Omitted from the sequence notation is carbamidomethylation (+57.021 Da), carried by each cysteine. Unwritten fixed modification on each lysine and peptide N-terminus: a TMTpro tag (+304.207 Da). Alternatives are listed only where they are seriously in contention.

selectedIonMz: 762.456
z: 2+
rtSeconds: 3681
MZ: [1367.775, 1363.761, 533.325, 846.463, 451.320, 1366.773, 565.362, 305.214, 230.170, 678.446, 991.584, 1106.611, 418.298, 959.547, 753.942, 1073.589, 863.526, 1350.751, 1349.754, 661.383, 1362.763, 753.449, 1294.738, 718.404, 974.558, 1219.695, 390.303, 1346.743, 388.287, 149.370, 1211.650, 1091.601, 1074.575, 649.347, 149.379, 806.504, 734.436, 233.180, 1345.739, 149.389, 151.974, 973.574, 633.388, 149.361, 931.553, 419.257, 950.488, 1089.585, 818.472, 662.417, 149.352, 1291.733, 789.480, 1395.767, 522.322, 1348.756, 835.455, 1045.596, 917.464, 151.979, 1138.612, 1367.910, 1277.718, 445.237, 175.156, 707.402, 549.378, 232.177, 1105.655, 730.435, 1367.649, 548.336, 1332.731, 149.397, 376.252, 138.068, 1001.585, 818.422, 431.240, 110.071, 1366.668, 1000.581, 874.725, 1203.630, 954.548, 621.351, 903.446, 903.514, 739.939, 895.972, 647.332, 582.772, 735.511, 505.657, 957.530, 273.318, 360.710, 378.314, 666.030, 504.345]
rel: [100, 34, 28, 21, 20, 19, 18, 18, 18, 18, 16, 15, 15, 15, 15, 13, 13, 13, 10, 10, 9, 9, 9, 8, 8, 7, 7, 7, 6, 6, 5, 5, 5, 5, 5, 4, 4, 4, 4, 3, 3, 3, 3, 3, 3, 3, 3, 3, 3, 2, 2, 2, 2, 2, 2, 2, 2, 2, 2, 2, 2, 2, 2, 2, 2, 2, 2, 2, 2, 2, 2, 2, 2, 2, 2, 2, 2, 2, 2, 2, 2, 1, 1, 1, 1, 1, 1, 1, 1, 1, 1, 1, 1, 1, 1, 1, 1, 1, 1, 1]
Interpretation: NIGEQLNK
Estimated probability: 0.70
Also possible: NIEGQLNK, probability 0.20
Measured neutral mass: 1522.897 Da
Ions assigned (best match): b5 = 846.463, y1 = 451.320, y2 = 565.362, cleaved tag = 305.214, y3 = 678.446, b6 = 959.547, prec-NH3++ = 753.942, b7 = 1073.589, prec-H2O++ = 753.449, b4 = 718.404, y6-H2O = 974.558, y4 = 806.504, a6 = 931.553, b1 = 419.257, a5 = 818.472, y4-NH3 = 789.480, a7 = 1045.596, y7 = 1105.655, y2-NH3 = 548.336, a2 = 504.345

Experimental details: This one is from Homo sapiens. Protease: trypsin. Precursors were fragmented using HCD; instrument: Orbitrap Fusion Lumos.